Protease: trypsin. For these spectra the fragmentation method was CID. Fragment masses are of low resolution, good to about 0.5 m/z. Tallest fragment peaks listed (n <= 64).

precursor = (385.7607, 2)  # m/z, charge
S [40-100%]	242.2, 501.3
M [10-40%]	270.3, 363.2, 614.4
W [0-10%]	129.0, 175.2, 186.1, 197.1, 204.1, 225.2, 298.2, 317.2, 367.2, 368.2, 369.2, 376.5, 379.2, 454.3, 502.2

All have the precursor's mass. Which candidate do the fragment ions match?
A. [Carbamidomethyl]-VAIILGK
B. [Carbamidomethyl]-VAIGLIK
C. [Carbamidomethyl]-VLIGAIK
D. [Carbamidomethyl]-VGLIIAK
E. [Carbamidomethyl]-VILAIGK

(E)
b and y ion matches: 4 for A, 1 for B, 3 for C, 1 for D and 6 for E.

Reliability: strong, 85%
Ions assigned:
mz,ion
204.1,y2 +GK
317.2,y3 +I
501.3,y5 +LA
614.4,y6 +I
270.3,b2 +[Carbamidomethyl]-VI
454.3,b4 +LA
186.1,y2-18
242.2,a2
129.0,a1 or y1-18
502.2,y5 iso1